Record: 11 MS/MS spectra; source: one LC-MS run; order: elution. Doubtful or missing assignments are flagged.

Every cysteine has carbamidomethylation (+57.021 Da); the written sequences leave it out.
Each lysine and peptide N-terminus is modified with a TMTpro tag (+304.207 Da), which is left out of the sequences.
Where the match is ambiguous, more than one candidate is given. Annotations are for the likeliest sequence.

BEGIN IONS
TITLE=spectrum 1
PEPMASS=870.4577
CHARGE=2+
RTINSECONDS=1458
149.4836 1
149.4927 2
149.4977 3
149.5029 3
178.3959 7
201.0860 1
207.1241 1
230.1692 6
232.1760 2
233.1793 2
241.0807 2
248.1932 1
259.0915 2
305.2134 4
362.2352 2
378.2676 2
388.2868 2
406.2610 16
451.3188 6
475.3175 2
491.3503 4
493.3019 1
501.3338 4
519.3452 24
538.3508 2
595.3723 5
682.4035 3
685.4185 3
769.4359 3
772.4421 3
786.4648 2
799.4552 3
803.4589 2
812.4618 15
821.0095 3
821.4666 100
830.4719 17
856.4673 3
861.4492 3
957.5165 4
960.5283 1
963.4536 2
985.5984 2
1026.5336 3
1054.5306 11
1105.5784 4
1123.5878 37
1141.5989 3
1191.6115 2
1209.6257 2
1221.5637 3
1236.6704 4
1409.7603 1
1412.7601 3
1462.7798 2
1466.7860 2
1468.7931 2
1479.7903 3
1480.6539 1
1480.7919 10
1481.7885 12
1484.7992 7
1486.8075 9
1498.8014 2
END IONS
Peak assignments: {"y1+": 451.3188, "y2+": 538.3508, "y3+": 595.3723, "y4+": 682.4035, "y5+": 769.4359, "y6+": 856.4673, "y7+": 957.5165, "y9+": 1221.5637, "b1+": 406.2610, "b2+": 519.3452, "y8-H3PO4+": 1026.5336, "y9-H3PO4+": 1123.5878, "y10-H3PO4+": 1236.6704, "b2-H2O+": 501.3338, "b4-H3PO4+": 685.4185, "b5-H3PO4+": 786.4648, "b7-H3PO4+": 960.5283, "b10-H3PO4+": 1191.6115, "a1+": 378.2676, "a2+": 491.3503, "parent-H3PO4++": 821.4666, "parent-H2O++": 861.4492, "tag ion": 305.2134}
Putative IDs:
- TLPS[Phospho]TSSSGSK	98%
Modifications: phosphorylation on S4 | Monoisotopic mass: 1738.8999 Da | Bonds covered: 9 of 10 | Protein: Nuclear factor 1 C-type (NFIC, P08651)

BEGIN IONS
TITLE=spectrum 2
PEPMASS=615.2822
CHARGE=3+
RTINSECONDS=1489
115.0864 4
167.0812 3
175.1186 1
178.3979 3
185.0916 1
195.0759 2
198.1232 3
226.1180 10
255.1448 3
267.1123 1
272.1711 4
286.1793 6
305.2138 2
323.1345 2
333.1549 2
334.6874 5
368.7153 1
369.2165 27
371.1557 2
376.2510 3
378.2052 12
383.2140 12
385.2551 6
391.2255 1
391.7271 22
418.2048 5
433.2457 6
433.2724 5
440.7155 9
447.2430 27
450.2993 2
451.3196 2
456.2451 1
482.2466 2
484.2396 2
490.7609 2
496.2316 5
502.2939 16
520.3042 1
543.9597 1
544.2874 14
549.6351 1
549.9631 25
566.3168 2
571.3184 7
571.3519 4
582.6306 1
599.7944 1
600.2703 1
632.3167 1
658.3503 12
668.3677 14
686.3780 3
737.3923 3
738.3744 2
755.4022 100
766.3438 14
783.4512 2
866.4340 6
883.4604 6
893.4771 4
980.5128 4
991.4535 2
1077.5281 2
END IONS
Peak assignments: {"y1+": 175.1186, "y2+": 272.1711, "y3+": 385.2551, "y5+": 571.3184, "y6+": 658.3503, "y7+": 755.4022, "y7++": 378.2052, "y8+": 883.4604, "y9+": 980.5128, "y9++": 490.7609, "b1+": 376.2510, "b2+": 433.2724, "b3+": 600.2703, "y2-NH3+": 255.1448, "y7-H2O+": 737.3923, "y7-NH3+": 738.3744, "y8-NH3+": 866.4340, "y9-NH3++": 482.2466, "b3-H3PO4+": 502.2939, "b5-H3PO4+": 766.3438, "b7-H3PO4+": 991.4535, "internal PS-H2O": 167.0812, "internal PS": 185.0916, "internal PQ-CO": 198.1232, "internal PQ": 226.1180, "internal PSGE": 371.1557, "internal PSGEL": 484.2396, "tag ion": 305.2138}
Putative IDs:
- AGS[Phospho]PS[Phospho]PQPSGELPR	99%
Modifications: phosphorylation on S3 and phosphorylation on S5 | Monoisotopic mass: 1842.8239 Da | Bonds covered: 11 of 13 | Protein: Rho GTPase-activating protein 45 (ARHGAP45, Q92619)

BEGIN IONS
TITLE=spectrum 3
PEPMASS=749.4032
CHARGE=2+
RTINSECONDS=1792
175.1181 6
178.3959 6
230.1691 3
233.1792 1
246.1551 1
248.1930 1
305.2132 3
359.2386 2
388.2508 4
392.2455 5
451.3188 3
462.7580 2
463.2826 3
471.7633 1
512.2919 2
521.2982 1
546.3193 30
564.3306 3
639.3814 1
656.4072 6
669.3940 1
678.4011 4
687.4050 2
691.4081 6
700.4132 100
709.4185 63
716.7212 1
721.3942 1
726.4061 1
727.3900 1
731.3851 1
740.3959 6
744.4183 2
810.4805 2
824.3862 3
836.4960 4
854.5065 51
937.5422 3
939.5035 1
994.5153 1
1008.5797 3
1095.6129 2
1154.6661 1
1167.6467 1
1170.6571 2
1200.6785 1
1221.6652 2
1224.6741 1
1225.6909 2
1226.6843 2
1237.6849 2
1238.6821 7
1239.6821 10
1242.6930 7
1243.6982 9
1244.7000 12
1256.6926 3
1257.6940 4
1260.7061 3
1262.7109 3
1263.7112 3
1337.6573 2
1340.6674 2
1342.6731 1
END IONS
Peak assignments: {"y1+": 175.1181, "y2+": 246.1551, "y3+": 359.2386, "y6+": 656.4072, "y8+": 854.5065, "b1+": 392.2455, "b2+": 463.2826, "y6-NH3+": 639.3814, "y8-H2O+": 836.4960, "y9-H3PO4+": 937.5422, "y10-H3PO4+": 1008.5797, "b3-H3PO4+": 546.3193, "b5-H3PO4+": 744.4183, "b5-H2O+": 824.3862, "b9-H3PO4+": 1154.6661, "parent-H3PO4++": 700.4132, "parent-H2O++": 740.3959, "tag ion": 305.2132}
Putative IDs:
- SAT[Phospho]PTPTVIAR	98%
Modifications: phosphorylation on T3 | Monoisotopic mass: 1496.7924 Da | Bonds covered: 7 of 10 | Protein: Zinc finger protein 516 (ZNF516, Q92618)

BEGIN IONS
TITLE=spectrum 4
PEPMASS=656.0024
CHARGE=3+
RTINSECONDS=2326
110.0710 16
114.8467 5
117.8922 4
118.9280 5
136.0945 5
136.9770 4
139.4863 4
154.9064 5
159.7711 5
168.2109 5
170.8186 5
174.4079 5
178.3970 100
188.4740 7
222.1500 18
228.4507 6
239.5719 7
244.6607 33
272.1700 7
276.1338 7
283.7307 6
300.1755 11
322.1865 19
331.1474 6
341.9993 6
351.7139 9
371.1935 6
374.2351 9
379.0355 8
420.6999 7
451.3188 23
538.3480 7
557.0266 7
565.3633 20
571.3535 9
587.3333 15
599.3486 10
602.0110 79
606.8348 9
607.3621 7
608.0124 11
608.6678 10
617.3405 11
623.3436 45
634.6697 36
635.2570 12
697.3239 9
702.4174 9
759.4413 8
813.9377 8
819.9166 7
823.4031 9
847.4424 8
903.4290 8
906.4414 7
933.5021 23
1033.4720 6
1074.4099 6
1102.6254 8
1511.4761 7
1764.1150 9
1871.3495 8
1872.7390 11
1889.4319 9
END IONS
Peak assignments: {"y1+": 451.3188, "y2+": 565.3633, "y3+": 702.4174, "y3++": 351.7139, "y4+": 759.4413, "y6+": 933.5021, "parent-H3PO4+++": 623.3436, "parent-CH4SO+++": 634.6697, "imm H": 110.0710}
Putative IDs:
- S[Phospho]TSM[Oxidation]LISSGHNK	50%
- STS[Phospho]M[Oxidation]LISSGHNK	25%
- ST[Phospho]SM[Oxidation]LISSGHNK	10%
Too few site-determining ions to place the modification firmly.
Protein: DmX-like protein 1 (DMXL1, Q9Y485)

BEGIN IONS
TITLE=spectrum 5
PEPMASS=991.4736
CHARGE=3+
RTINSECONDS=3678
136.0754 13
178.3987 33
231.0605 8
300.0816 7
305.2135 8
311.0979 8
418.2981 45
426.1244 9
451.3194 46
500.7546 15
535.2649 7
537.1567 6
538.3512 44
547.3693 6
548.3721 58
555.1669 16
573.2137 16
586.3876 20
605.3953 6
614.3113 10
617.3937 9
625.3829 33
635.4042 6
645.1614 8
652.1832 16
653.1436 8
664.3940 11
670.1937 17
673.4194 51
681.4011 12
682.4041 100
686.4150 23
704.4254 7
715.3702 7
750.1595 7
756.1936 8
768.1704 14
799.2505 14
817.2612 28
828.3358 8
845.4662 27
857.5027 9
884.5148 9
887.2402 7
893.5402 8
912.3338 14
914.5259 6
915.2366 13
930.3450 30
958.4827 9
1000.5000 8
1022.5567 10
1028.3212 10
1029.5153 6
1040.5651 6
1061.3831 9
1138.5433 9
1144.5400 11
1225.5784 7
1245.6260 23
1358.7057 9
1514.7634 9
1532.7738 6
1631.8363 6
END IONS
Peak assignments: {"y1+": 451.3194, "y2+": 548.3721, "y3+": 715.3702, "y6+": 1000.5000, "y6++": 500.7546, "b1+": 418.2981, "b3+": 586.3876, "b4+": 673.4194, "b6+": 857.5027, "b7+": 914.5259, "b10+": 1245.6260, "b11+": 1358.7057, "b13+": 1532.7738, "b14+": 1631.8363, "y3-H3PO4+": 617.3937, "y4-H3PO4+": 704.4254, "y7-H3PO4++": 535.2649, "b13-H2O+": 1514.7634, "internal PSGSED": 573.2137, "tag ion": 305.2135}
Putative IDs:
- LPASPSGSEDLSSVSSS[Phospho]PTSS[Phospho]PK	70%
- LPASPSGSEDLSSVSSS[Phospho]PTS[Phospho]SPK	15%
- LPASPSGSEDLSSVSS[Phospho]SPTSS[Phospho]PK	5%
- LPASPSGSEDLSSVS[Phospho]SSPTSS[Phospho]PK	5%
Too few site-determining ions to place the modification firmly.
Protein: KAT8 regulatory NSL complex subunit 3 (KANSL3, Q9P2N6)

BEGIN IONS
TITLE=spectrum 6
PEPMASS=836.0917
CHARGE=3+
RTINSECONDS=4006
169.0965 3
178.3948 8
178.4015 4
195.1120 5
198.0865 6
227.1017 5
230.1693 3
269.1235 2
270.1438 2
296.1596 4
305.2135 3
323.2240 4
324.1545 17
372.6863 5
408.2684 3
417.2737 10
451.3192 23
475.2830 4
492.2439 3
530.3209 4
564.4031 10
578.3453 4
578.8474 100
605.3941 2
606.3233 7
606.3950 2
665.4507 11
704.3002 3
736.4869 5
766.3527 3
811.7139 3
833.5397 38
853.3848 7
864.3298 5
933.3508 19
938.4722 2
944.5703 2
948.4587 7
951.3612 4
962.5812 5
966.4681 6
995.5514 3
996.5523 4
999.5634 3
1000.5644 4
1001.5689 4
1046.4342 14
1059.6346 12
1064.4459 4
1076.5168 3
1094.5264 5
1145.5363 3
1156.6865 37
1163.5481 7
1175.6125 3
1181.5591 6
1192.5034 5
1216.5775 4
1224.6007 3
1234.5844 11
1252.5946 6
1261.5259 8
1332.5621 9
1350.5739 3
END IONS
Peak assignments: {"y1+": 451.3192, "y2+": 564.4031, "y3+": 665.4507, "y4+": 736.4869, "y5+": 833.5397, "y5++": 417.2737, "y6+": 962.5812, "y7+": 1059.6346, "y7++": 530.3209, "y8+": 1156.6865, "y8++": 578.8474, "b3+": 704.3002, "b4+": 864.3298, "b5+": 951.3612, "b6+": 1064.4459, "b7+": 1192.5034, "b9+": 1350.5739, "y5-H2O++": 408.2684, "y6-H2O+": 944.5703, "b2-H3PO4+": 475.2830, "b3-H3PO4+": 606.3233, "b4-H3PO4+": 766.3527, "b5-H3PO4+": 853.3848, "b5-H2O+": 933.3508, "b6-H3PO4+": 966.4681, "b6-H2O+": 1046.4342, "b7-H3PO4+": 1094.5264, "b8-H3PO4+": 1181.5591, "b8-H2O+": 1261.5259, "b9-H3PO4+": 1252.5946, "b9-H2O+": 1332.5621, "internal AP": 169.0965, "internal PP": 195.1120, "internal PE": 227.1017, "internal PAT": 270.1438, "internal PPE": 324.1545, "internal PPEPA": 492.2439, "tag ion": 305.2135}
Putative IDs:
- TS[Phospho]MCSIQSAPPEPATLK	80%
- T[Phospho]SMCSIQSAPPEPATLK	20%
Too few site-determining ions to place the modification firmly.
Protein: Calpastatin (CAST, P20810)

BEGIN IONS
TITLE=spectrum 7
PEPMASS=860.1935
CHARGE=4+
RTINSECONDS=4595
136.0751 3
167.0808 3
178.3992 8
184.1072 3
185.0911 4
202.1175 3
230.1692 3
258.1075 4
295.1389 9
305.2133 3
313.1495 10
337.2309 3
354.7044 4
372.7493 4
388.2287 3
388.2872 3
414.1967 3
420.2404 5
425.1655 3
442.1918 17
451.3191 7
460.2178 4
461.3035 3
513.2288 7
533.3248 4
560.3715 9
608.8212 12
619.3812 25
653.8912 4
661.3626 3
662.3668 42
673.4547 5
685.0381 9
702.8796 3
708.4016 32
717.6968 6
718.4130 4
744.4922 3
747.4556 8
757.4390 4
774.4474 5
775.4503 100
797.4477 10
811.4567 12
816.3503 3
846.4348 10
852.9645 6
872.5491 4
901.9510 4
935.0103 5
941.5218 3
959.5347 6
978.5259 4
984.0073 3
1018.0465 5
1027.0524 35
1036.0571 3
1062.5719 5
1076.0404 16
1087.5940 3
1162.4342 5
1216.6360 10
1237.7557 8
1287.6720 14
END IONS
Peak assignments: {"y1+": 451.3191, "y3+": 708.4016, "y3++": 354.7044, "y5+": 1237.7557, "y5++": 619.3812, "y6++": 702.8796, "y9++": 846.4348, "y11++": 984.0073, "y13++": 1076.0404, "y13+++": 717.6968, "b1+": 420.2404, "b2+": 533.3248, "b3+": 662.3668, "b4+": 775.4503, "b6+": 959.5347, "b7+": 1087.5940, "b8+": 1216.6360, "b9+": 1287.6720, "y6-H3PO4++": 653.8912, "y7-H3PO4++": 718.4130, "y9-H3PO4++": 797.4477, "y10-NH3++": 901.9510, "y11-H3PO4++": 935.0103, "y12-H3PO4++": 978.5259, "y13-H3PO4++": 1027.0524, "y14-H3PO4++": 1062.5719, "b4-H2O+": 757.4390, "b6-H2O+": 941.5218, "a4+": 747.4556, "internal PS-H2O": 167.0808, "internal PS": 185.0911, "internal QE": 258.1075, "internal PSQ-H2O": 295.1389, "internal PSQ": 313.1495, "internal PSQE": 442.1918, "internal PSFQ": 460.2178, "internal PSQEA": 513.2288, "tag ion": 305.2133}
Putative IDs:
- DLELPSQEAPSFQGTES[Phospho]PKPCK	99%
Modifications: phosphorylation on S17 | Monoisotopic mass: 3436.7407 Da | Bonds covered: 14 of 21 | Protein: Inactive rhomboid protein 2 (RHBDF2, Q6PJF5)

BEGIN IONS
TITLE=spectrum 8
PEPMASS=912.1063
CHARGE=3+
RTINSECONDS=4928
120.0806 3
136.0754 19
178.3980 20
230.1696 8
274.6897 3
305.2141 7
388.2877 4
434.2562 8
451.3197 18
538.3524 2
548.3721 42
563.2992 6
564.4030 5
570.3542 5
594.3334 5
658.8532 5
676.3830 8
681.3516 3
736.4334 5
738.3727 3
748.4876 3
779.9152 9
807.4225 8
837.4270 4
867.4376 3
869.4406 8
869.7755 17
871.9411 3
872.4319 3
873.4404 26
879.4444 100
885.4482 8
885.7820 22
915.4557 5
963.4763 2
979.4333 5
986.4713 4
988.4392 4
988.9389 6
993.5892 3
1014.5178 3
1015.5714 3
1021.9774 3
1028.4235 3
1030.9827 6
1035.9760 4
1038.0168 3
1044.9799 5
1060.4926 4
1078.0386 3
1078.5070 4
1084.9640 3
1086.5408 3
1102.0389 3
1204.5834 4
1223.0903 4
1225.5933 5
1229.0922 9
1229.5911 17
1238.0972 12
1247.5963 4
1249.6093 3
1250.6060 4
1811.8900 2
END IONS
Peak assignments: {"y1+": 451.3197, "y2+": 548.3721, "y2++": 274.6897, "y5+": 986.4713, "y8+": 1229.5911, "y17++": 1035.9760, "y10-H3PO4++": 658.8532, "parent-H3PO4+++": 879.4444, "tag ion": 305.2141}
Putative IDs:
- TEENVSDGSPNAGSVEQT[Phospho]PK	80%

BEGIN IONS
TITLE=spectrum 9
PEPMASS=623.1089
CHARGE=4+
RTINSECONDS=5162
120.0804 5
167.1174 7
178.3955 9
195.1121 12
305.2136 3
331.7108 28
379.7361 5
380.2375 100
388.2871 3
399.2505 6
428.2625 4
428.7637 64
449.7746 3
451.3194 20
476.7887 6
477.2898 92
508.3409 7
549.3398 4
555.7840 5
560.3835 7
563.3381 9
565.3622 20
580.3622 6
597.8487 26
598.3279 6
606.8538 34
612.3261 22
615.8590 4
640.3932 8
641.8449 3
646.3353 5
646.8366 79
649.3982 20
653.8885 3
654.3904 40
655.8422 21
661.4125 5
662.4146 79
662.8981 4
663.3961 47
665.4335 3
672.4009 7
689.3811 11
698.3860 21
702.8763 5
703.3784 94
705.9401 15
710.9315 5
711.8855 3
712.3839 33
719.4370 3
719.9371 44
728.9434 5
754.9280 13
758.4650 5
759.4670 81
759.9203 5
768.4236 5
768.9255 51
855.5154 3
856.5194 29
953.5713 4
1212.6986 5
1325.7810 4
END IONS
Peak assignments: {"y1+": 451.3194, "y2+": 508.3409, "y3+": 565.3622, "y4+": 662.4146, "y4++": 331.7108, "y5+": 759.4670, "y5++": 380.2375, "y6+": 856.5194, "y6++": 428.7637, "y7+": 953.5713, "y7++": 477.2898, "b2+": 560.3835, "b8++": 555.7840, "b9++": 612.3261, "b10++": 655.8422, "b11++": 712.3839, "b12++": 768.9255, "b5-H3PO4++": 399.2505, "b6-H3PO4++": 449.7746, "b9-H3PO4++": 563.3381, "b10-H3PO4+": 1212.6986, "b10-H3PO4++": 606.8538, "b10-H2O++": 646.8366, "b11-H3PO4+": 1325.7810, "b11-H3PO4++": 663.3961, "b11-H2O++": 703.3784, "b12-H3PO4++": 719.9371, "b12-H2O++": 759.9203, "internal PP-CO": 167.1174, "internal PP": 195.1121, "tag ion": 305.2136}
Putative IDs:
- VRPAS[Phospho]TGGLSLLPPPPGGK	95%
Modifications: phosphorylation on S5 | Monoisotopic mass: 2488.4064 Da | Bonds covered: 12 of 18 | Protein: Adaptin ear-binding coat-associated protein 2 (NECAP2, Q9NVZ3)

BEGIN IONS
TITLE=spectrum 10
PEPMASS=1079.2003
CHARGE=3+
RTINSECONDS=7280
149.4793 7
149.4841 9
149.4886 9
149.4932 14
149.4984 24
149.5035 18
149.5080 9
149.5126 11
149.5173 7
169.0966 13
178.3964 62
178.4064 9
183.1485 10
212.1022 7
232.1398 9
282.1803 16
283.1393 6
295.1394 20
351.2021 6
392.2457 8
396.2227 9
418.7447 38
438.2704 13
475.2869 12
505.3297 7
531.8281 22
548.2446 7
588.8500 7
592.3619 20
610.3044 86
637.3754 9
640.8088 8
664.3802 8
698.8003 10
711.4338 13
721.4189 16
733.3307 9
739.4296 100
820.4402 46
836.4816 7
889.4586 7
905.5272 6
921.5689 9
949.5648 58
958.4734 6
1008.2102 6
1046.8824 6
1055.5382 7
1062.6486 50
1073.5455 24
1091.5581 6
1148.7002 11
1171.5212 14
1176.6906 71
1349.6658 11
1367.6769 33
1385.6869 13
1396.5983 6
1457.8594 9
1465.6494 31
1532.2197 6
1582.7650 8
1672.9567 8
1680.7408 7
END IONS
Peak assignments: {"y2+": 232.1398, "y6+": 610.3044, "y8+": 820.4402, "y11+": 1171.5212, "b1+": 392.2457, "b2+": 505.3297, "b3+": 592.3619, "b4+": 739.4296, "b5+": 836.4816, "b6+": 949.5648, "b7+": 1062.6486, "b8+": 1176.6906, "b11+": 1457.8594, "b13+": 1672.9567, "y9-H3PO4+": 889.4586, "y14-H3PO4+": 1465.6494, "y14-H3PO4++": 733.3307, "y16-H3PO4+": 1680.7408, "b4-H2O+": 721.4189, "a4+": 711.4338, "a6+": 921.5689, "a8+": 1148.7002, "internal PA": 169.0966, "internal NP": 212.1022, "internal PAL": 282.1803, "internal NPA": 283.1393, "internal LNPA": 396.2227, "internal PILN": 438.2704}
Putative IDs:
- SLSFPILNPALSQPS[Phospho]QPSS[Phospho]PLPGSHGR	85%
- SLSFPILNPALS[Phospho]QPSQPSS[Phospho]PLPGSHGR	10%
Too few site-determining ions to place the modification firmly.
Modifications: phosphorylation on S15 and phosphorylation on S19 | Monoisotopic mass: 3234.5800 Da | Bonds covered: 14 of 26 | Protein: RING finger protein 214 (RNF214, Q8ND24)

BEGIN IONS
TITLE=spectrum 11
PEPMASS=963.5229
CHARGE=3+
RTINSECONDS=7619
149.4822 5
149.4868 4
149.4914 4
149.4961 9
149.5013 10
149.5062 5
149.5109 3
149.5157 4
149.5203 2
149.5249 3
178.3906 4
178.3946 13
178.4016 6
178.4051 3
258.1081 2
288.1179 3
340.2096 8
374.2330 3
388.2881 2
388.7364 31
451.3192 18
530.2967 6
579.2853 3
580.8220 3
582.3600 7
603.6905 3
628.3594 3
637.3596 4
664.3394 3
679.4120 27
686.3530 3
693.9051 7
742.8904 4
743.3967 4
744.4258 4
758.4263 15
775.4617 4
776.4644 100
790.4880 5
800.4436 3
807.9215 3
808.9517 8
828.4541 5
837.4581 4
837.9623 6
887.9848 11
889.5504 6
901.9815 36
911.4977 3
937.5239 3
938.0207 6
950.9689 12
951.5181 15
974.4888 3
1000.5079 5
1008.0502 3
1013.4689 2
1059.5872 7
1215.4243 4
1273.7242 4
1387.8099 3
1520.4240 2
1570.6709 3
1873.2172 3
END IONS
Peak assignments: {"y1+": 451.3192, "y2+": 582.3600, "y3+": 679.4120, "y3++": 340.2096, "y4+": 776.4644, "y4++": 388.7364, "y5+": 889.5504, "b7++": 579.2853, "b9++": 686.3530, "b10++": 742.8904, "b14++": 950.9689, "b15++": 1000.5079, "b4-H3PO4+": 790.4880, "b7-H3PO4+": 1059.5872, "b7-H3PO4++": 530.2967, "b8-H3PO4++": 580.8220, "b9-H3PO4+": 1273.7242, "b9-H3PO4++": 637.3596, "b10-H3PO4++": 693.9051, "b11-H3PO4++": 758.4263, "b12-H3PO4++": 808.9517, "b13-H3PO4++": 837.4581, "b14-H3PO4++": 901.9815, "b15-H3PO4++": 951.5181, "b16-H3PO4++": 1008.0502, "internal ETG": 288.1179, "b10++ isotope": 743.3967, "b13-H3PO4++ isotope": 837.9623}
Putative IDs:
- S[Phospho]RIFPGDTILETGEVIPPMK	99%
Modifications: phosphorylation on S1 | Monoisotopic mass: 2887.5416 Da | Bonds covered: 9 of 19 | Protein: NADH dehydrogenase [ubiquinone] 1 beta subcomplex subunit 6 (NDUFB6, O95139)

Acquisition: Organism: Homo sapiens. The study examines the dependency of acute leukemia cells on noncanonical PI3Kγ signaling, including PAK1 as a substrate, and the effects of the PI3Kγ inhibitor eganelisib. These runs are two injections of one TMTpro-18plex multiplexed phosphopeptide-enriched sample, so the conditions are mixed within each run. Protease for the digest: trypsin. Data were collected with HCD fragmentation on Orbitrap Fusion Lumos.